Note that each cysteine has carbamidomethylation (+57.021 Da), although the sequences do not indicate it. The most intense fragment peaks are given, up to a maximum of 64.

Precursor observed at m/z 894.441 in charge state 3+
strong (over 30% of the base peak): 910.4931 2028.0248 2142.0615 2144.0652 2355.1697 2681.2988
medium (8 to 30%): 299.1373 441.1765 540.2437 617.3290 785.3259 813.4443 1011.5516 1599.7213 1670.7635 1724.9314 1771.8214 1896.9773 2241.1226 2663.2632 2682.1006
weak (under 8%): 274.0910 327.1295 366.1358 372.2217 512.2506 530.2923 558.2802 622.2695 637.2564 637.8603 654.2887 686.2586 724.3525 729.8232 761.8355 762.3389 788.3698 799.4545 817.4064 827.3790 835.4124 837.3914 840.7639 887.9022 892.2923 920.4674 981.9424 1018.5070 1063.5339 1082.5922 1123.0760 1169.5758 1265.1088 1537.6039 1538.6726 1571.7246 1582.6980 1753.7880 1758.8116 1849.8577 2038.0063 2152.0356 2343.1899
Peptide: YYNVNMGDERPFIATPPVSSAPQK
Match probability: 99%
Explained intensity: 77% | Cleavages seen: 14 of 23 | Measured neutral mass: 2680.301 Da | Order not shown by the fragments: E9-I13, P17-V18, S20-A21, P22-K24
Peak identities: 372.22 is y3, 530.29 is y5, 617.33 is y6, 813.44 is y8, 910.49 is y9, 1011.55 is y10, 1082.59 is y11, 1724.93 is y16, 920.47 is y17^2, 1896.98 is y18, 2028.02 is y19, 2142.06 is y20, 2241.12 is y21, 2355.17 is y22, 327.13 is b2, 441.18 is b3, 540.24 is b4, 654.29 is b5, 785.33 is b6, 1599.72 is b13, 1670.76 is b14, 1771.82 is b15, 2152.04 is b19, 1169.58 is y22-NH3^2, 637.26 is b5-NH3, 1582.70 is b13-NH3, 827.38 is b14-NH3^2, 1753.79 is b15-H2O, 299.14 is a2, 512.25 is a4, 1571.72 is a13, 2681.30 is p

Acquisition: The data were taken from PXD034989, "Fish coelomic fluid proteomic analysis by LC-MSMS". The study characterises the proteome of rainbow trout coelomic fluid and looks for proteins that explain why salmonid eggs stay viable after ovulation. Coelomic fluid from three salmonid species was compared with ovarian fluid from non-salmonid fishes. Rainbow trout coelomic fluid was also fractionated by gel filtration and anion exchange, and the fractions that preserved egg viability were analysed. The proteins were cleaved with trypsin. Analysis was carried out on timsTOF Pro.